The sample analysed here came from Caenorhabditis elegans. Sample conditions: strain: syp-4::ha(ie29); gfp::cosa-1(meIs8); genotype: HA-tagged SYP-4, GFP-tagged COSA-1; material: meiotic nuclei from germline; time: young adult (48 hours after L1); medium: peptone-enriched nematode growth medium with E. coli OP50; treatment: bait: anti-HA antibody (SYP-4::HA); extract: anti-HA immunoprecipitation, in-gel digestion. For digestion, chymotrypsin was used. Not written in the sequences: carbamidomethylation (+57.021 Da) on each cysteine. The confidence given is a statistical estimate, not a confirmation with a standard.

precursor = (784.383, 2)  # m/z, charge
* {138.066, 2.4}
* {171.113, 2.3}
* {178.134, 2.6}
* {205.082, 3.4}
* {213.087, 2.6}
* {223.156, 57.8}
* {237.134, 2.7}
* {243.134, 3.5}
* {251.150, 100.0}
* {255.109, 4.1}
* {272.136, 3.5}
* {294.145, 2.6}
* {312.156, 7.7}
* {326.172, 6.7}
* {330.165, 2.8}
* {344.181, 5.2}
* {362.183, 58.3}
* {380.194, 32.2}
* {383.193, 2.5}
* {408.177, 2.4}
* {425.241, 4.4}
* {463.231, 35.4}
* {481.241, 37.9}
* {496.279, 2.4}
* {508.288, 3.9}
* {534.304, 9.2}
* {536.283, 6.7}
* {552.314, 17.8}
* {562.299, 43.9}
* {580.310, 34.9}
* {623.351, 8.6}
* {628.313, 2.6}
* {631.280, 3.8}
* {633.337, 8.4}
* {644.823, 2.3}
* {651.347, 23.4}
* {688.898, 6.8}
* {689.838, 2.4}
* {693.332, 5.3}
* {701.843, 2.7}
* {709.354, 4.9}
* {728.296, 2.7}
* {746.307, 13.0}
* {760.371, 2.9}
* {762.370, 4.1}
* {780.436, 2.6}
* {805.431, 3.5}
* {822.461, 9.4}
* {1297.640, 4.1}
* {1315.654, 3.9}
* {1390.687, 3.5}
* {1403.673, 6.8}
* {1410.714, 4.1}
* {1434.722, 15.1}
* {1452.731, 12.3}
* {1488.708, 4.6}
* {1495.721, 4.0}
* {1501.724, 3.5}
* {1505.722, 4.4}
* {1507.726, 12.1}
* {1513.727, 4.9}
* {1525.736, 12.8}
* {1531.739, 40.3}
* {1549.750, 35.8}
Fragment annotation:
508.29  y4
822.46  y7
1452.73  y13
272.14  b2
631.28  b6
746.31  b7
1315.65  b12
701.84  b13^2
805.43  y7-NH3
1434.72  y13-H2O
255.11  b2-NH3
728.30  b7-H2O
1297.64  b12-H2O
693.33  b13-NH3^2
Candidates: {"DRQSGSDRTGVRSF": "fairly confident"}
PTMs: none | Calculated monoisotopic mass: 1566.7499 Da | Intensity explained: 11% | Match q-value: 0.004 | Protein: Hyaluronan/mRNA-binding protein domain-containing protein (vig-1, H2KYR1) | Residues: 181-194 | Residues the ladder does not order: Q3-S6, R8-G10, V11-R12